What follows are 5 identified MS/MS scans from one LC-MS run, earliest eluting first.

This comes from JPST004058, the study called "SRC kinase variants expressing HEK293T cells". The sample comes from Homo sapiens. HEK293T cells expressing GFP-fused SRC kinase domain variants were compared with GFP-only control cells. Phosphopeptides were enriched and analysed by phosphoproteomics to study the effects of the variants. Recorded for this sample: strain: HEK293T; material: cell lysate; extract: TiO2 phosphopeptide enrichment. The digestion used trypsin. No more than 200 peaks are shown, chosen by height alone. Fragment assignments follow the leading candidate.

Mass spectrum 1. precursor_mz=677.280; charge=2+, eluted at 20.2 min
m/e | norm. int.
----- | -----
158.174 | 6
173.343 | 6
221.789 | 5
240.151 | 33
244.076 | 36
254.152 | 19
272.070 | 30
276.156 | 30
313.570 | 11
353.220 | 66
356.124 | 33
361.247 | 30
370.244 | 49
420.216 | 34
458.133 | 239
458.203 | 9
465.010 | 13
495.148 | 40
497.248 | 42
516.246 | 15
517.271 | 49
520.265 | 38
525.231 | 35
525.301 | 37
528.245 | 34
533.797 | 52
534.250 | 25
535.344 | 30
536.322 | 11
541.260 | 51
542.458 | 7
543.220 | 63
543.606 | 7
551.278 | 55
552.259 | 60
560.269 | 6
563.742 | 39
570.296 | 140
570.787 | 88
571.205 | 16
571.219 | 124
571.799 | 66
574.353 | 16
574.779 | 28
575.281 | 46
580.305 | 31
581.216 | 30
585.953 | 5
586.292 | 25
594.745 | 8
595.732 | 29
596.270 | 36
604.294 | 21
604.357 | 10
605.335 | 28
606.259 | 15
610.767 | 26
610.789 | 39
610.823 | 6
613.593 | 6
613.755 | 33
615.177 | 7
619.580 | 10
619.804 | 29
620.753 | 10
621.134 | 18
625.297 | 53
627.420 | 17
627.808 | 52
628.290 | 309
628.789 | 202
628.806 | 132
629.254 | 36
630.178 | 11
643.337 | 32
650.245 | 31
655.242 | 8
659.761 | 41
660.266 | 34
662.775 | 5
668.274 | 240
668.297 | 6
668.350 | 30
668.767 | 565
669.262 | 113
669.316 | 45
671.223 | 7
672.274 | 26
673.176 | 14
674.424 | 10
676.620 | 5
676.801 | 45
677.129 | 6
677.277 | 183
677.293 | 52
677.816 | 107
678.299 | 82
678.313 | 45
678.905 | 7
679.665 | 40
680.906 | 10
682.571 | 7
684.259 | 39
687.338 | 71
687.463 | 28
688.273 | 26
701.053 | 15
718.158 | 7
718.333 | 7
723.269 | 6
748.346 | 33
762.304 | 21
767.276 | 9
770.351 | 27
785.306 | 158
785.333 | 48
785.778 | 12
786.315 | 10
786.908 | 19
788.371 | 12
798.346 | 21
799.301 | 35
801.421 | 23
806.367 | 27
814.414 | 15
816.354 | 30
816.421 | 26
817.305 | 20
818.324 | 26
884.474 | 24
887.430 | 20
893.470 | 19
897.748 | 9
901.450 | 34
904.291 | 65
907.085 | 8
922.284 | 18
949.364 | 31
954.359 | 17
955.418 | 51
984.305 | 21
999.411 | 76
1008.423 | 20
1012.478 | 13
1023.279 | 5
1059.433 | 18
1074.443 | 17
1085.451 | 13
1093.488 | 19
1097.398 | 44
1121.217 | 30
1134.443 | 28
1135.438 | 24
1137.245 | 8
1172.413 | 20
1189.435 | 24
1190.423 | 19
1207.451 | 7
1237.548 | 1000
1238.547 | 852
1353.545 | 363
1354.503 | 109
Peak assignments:
353.220 b3-17
361.247 y3
370.244 b3
528.245 y4
628.290 parent-98^2
628.789 parent-98^2 iso1
668.274 parent-18^2
668.767 parent-17^2
677.277 parent^2
688.273 y5
799.301 y6-18
817.305 y6
984.305 y7
999.411 y8-98
1008.423 b8-98
1097.398 y8
1189.435 b9-18
1190.423 b9-17
1207.451 b9
1353.545 parent
Best match: QKLS[+79.9663]EC[+57.0215]S[+79.9663]LTK
Probability correct: 0.95
Next best: QKLS[+79.9663]EC[+57.0215]SLT[+79.9663]K (confidence 0.05)
The peaks do not settle the modification site.
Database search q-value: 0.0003 | Taxon: Homo sapiens

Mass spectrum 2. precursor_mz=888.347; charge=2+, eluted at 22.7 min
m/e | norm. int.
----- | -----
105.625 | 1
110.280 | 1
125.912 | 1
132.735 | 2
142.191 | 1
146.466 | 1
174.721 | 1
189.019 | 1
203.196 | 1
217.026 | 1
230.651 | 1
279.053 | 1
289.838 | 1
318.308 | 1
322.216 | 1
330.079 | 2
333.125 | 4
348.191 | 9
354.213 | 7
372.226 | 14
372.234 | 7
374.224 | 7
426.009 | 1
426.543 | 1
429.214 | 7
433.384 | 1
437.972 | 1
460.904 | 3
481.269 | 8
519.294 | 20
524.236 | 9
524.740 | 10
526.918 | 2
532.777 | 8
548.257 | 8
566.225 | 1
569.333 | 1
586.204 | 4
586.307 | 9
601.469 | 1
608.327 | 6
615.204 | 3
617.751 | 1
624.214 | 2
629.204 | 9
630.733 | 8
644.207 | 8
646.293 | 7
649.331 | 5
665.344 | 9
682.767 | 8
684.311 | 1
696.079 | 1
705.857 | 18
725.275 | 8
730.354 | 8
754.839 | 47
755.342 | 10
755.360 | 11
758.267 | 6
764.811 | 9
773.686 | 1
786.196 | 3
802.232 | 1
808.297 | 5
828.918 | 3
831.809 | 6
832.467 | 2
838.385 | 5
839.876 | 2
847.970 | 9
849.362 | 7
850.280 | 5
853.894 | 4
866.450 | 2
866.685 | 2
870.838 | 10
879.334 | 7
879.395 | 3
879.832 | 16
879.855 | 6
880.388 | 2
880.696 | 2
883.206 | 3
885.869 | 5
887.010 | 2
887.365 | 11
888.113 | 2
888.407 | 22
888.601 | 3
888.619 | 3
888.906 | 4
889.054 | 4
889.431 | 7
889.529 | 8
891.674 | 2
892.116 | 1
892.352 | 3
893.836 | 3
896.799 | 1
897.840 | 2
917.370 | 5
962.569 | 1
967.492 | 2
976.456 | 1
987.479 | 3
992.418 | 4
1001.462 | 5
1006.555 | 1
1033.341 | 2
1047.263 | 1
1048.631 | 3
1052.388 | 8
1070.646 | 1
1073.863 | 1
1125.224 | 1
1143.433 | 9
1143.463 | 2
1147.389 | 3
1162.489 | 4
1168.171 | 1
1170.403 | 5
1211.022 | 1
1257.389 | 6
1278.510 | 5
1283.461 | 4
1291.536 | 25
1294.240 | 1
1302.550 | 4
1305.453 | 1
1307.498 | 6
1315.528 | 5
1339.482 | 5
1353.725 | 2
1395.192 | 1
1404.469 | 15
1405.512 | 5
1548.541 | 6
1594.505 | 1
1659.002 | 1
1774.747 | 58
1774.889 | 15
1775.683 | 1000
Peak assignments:
354.213 y3-18
372.226 y3
519.294 y4
524.236 y7^2
524.740 y7^2 iso1
629.204 b9^2
879.334 parent-18^2
879.832 parent-17^2
1162.489 y8
1257.389 b9
1291.536 y9
1404.469 b10
1775.683 parent
Best match: [-17.0265]-QEEDEDY[+79.9663]REFPQK
Probability correct: 0.90
Next best: none close
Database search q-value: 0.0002 | Taxon: Homo sapiens

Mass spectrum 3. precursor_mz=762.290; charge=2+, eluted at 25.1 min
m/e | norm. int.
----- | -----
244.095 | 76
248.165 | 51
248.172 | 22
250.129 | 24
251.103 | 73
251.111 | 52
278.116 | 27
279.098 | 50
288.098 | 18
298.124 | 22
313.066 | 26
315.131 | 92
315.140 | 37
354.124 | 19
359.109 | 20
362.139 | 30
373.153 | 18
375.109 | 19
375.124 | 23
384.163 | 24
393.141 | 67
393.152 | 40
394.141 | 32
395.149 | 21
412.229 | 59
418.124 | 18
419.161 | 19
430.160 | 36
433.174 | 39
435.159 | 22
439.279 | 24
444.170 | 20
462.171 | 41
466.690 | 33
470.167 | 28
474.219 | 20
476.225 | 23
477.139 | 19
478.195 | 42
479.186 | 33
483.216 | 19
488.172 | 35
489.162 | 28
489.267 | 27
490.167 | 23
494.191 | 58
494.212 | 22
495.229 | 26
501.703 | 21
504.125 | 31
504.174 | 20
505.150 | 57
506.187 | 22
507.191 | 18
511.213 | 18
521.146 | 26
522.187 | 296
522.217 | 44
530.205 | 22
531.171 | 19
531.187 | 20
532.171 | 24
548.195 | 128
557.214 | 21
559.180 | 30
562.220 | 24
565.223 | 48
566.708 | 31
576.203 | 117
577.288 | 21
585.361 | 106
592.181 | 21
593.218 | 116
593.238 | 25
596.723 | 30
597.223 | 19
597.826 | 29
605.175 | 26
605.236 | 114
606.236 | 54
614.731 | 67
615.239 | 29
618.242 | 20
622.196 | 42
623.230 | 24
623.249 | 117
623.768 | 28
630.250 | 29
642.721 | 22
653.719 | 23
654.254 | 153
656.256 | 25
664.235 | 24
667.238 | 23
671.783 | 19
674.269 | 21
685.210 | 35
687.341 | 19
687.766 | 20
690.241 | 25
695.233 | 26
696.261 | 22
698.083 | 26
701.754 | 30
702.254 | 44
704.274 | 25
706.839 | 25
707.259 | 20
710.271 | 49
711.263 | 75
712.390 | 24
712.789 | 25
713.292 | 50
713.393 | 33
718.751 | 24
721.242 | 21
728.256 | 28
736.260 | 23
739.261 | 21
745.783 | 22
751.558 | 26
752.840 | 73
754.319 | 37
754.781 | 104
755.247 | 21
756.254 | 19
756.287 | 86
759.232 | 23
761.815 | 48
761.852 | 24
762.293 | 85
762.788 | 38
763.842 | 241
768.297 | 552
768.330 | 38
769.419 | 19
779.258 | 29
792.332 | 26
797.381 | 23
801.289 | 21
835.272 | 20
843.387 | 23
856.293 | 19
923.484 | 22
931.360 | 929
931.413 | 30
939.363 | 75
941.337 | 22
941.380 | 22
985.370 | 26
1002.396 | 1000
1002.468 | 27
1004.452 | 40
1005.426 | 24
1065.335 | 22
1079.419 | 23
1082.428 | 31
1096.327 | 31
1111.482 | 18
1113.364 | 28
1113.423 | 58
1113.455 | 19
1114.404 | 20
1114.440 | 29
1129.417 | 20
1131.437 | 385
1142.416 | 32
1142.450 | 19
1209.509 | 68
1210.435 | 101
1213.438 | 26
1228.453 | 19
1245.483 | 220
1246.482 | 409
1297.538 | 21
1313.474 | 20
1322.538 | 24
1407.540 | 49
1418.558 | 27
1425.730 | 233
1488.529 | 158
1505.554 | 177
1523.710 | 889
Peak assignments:
244.095 NE internal
248.165 y2
251.103 a2
278.116 YN internal
279.098 b2
315.131 NEA internal
375.124 b3-18
393.141 b3
394.141 b3 iso1
478.195 YNEA internal
494.191 a4
501.703 y7^2
504.174 b4-18
505.150 b4-17
521.146 YNY[+79.9663] internal
522.187 b4
557.214 y8-18^2
565.223 a5
592.181 AYNY[+79.9663] internal
593.218 b5
614.731 y9-17^2
623.249 y9^2
654.254 y4
696.261 y10-17^2
713.292 parent-98^2
739.261 b6-17
756.287 b6
762.293 parent^2
762.788 parent^2 iso1
768.297 y5
931.360 y6
985.370 y7-17
1002.396 y7
1096.327 b8-17
1113.364 b8
1113.423 y8-18
1114.404 y8-17
1131.437 y8
1228.453 y9-17
1245.483 y9
Best match: DYNEAYNY[+79.9663]YTK
Probability correct: 0.95
Next best: none close
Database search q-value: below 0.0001 | Taxon: Homo sapiens

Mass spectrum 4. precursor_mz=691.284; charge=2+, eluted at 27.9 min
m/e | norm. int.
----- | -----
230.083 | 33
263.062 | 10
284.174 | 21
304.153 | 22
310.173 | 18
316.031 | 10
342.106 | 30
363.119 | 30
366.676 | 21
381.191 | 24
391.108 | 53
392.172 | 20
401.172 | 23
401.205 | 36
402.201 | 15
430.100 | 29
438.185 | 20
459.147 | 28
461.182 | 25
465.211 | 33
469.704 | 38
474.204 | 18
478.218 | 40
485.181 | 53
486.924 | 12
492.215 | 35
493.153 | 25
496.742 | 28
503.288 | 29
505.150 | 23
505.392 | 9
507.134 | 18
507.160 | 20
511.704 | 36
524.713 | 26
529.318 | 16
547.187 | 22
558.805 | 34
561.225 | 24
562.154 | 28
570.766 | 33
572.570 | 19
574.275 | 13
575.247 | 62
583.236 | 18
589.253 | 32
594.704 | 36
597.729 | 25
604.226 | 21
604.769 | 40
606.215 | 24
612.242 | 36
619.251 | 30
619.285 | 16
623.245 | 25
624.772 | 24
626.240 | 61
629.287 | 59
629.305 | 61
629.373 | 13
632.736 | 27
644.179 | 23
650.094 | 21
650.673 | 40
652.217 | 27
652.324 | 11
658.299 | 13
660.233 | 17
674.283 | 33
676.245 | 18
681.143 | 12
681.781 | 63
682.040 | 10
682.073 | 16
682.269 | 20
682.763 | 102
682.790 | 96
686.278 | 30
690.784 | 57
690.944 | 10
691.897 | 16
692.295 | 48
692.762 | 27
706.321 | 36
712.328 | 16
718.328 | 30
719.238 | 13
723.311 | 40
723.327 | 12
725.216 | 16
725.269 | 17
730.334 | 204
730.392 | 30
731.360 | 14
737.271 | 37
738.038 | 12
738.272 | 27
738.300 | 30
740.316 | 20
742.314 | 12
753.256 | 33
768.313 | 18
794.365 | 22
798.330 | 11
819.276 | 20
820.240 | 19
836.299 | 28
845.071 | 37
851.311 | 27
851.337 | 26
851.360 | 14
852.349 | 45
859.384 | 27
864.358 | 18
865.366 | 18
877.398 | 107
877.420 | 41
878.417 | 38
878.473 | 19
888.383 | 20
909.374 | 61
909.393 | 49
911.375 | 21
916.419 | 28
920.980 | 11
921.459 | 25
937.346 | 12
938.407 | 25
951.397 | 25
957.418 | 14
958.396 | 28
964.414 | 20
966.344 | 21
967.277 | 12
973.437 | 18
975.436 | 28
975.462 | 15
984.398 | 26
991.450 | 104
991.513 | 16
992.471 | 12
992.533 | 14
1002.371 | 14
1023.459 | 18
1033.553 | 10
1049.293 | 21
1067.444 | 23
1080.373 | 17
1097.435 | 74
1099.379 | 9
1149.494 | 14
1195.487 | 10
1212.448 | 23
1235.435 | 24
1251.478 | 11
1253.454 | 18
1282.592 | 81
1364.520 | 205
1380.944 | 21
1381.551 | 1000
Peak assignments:
284.174 y2
381.191 y3-18
391.108 b2
505.150 b3
629.287 y5
652.217 b4
682.269 parent-18^2
682.763 parent-17^2
712.328 y6-18
725.269 a5
730.334 y6
753.256 b5
836.299 b6-18
859.384 y7-18
877.398 y7
966.344 b7-17
973.437 y8-18
991.450 y8
1080.373 b8-18
1235.435 b9
1381.551 parent
Best match: Y[+79.9663]FNFTTEDHK
Probability correct: 0.90
Next best: none close
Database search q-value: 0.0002 | Taxon: Homo sapiens

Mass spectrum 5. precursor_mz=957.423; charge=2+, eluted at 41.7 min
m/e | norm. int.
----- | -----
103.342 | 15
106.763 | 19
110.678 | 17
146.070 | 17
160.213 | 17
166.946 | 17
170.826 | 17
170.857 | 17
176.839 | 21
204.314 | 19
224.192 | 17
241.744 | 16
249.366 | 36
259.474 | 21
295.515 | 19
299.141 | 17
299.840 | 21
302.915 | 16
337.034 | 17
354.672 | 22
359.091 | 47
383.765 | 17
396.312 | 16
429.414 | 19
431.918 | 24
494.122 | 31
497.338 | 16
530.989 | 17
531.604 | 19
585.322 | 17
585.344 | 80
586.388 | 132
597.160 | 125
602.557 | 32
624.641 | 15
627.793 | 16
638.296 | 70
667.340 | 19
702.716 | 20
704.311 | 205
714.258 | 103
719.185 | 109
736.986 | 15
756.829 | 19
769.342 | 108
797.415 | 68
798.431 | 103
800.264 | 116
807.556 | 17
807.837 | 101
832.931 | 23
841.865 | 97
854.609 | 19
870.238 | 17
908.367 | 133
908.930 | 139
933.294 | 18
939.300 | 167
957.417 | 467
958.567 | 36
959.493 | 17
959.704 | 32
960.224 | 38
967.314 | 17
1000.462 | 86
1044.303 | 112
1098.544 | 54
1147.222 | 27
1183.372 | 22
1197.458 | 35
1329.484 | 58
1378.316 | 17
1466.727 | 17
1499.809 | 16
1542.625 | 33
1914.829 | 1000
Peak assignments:
585.344 y5
797.415 y7
807.837 y14^2
957.417 parent^2
1098.544 y10
Best match: WISDY[+79.9663]ADSVPDPEALR
Probability correct: 0.85
Next best: none close
Taxon: Homo sapiens